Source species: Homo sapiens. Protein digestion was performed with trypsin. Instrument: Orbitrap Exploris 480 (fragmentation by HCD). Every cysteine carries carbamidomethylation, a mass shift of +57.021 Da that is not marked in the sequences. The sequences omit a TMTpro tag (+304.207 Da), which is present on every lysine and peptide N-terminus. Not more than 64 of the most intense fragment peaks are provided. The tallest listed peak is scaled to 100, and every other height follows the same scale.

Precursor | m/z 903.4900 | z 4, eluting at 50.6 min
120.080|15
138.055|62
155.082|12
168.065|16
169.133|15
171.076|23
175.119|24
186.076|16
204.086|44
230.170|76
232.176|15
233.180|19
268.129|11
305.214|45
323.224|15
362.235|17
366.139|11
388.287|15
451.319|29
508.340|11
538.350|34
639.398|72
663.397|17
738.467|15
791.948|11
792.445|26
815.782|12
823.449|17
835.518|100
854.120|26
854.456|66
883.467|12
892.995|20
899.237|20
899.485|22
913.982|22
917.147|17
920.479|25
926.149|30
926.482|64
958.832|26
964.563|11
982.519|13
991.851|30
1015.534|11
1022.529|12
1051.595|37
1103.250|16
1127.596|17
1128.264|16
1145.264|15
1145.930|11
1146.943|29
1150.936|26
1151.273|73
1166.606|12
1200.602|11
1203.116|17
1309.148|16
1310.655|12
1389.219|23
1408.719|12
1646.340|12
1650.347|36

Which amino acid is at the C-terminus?
Lysine [K].

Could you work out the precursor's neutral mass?
3609.931 Da [(m/z − 1.00728) × 4].

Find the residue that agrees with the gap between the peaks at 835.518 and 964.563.
The peaks are 129.045 apart, matching glutamate (E) with residue mass 129.043.

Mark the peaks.
y1 +K: 451.319
y2 +S: 538.350
y3 +T: 639.398
y4 +V: 738.467
y5 +P: 835.518
y6 +E: 964.563
y7 +S: 1051.595
y11 2+: 892.995
b1 +G: 362.235
b4 +STI: 663.397
b5 +E: 792.445
b7 +TE: 1022.529
b9 2+ +QK: 791.948
b11 2+ +ED: 913.982
b14 3+ +KGE: 815.782
b15 3+ +D: 854.120
b17 3+ +SE: 926.149
p-NH3 4+: 899.237
tag ion: 305.214
b15 3+ isotope: 854.456
p-NH3 4+ isotope: 899.485
b17 3+ isotope: 926.482

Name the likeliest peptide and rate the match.
1. GSTIETEQKEDKGEDSEPVTSK - 99%

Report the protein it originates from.
Protein enabled homolog (ENAH, Q8N8S7), residues 462 to 483.

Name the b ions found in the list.
b1, b4, b5, b7, b9, b11, b14, b15 and b17.